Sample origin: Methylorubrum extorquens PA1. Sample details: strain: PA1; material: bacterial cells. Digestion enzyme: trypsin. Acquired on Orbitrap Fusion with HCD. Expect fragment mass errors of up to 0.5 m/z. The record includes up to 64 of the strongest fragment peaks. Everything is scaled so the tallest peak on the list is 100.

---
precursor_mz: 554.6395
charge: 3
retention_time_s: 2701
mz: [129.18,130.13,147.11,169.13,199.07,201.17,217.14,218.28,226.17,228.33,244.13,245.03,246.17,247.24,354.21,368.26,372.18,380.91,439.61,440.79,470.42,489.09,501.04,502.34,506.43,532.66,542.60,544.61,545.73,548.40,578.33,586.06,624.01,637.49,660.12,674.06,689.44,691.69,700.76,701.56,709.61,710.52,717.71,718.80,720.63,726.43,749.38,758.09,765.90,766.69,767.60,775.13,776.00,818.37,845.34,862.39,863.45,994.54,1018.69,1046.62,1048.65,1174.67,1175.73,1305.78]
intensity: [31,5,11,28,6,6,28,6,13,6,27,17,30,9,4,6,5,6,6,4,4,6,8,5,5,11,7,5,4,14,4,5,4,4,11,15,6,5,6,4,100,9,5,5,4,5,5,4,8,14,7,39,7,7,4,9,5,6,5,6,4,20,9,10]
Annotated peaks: y1-H2O = 129.18; y1 = 147.11; a2 = 217.14; y2-H2O = 226.17; y2 = 244.13; y3-H2O = 354.21; y3 = 372.18; b5 = 502.34; y12^2+ = 674.06; y6 = 689.44; y13^2+ = 709.61; y14^2+ = 775.13
Peptide call: IMAGERLDSFGLKPK
ID confidence: firm, 99%
Modifications: none; Chemical formula: C74H124N20O21S; Precursor mass error: -0.2 ppm; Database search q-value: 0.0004; Order not shown by the fragments: G4-E5, R6-S9, F10-L12